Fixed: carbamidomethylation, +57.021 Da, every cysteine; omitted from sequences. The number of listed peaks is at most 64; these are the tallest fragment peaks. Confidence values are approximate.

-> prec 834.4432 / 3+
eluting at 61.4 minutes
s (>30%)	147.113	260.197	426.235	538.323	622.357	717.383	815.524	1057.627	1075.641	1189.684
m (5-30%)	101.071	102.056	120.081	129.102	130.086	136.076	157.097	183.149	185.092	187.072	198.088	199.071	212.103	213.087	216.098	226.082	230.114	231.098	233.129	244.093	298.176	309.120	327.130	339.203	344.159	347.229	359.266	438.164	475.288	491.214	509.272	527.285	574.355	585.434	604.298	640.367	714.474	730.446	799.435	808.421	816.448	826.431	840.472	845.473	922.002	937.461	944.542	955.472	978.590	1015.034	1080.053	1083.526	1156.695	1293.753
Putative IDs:
1. SPLQTIGEEQTQNPYTELLVLK - secure, 99%
Modified residues: none
Molecular formula: C111H181N27O38
Calculated monoisotopic mass: 2500.3061 Da
Precursor error: +0.7 ppm
Explained intensity: 68%
Backbone bonds with an ion: 17 of 21
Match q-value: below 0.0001
Species: Homo sapiens
Ions assigned: 101.07: immonium Q, 102.06: immonium E, 129.10: y_1-H2O, 130.09: y_1-NH3, 136.08: immonium Y, 147.11: y_1, 157.10: a_2, 185.09: b_2, 187.07: int GE, 212.10: int NP, 213.09: int TE-H2O, 230.11: int QT, 231.10: int TE, 260.20: y_2, 298.18: b_3, 339.20: int PLQ, 344.16: int TQN, 359.27: y_3, 426.24: b_4, 491.21: int PYTE, 509.27: b_5-H2O, 527.29: b_5, 538.32: y_9^2, 585.43: y_5, 604.30: int PYTEL, 622.36: b_6-H2O, 640.37: b_6, 714.47: y_6, 717.38: int PYTELL, 808.42: b_8-H2O, 815.52: y_7, 826.43: b_8, 937.46: b_9-H2O, 955.47: b_9, 978.59: y_8, 1057.63: y_9-H2O, 1075.64: y_9, 1083.53: b_10, 1189.68: y_10

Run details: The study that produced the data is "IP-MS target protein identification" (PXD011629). The sample: material: SDS-PAGE gel band of immunoprecipitate; treatment: immunoprecipitation with monoclonal antibody; extract: antibody pull-down, in-gel digest. Proteolytic enzyme: trypsin. Fragmentation was done with HCD.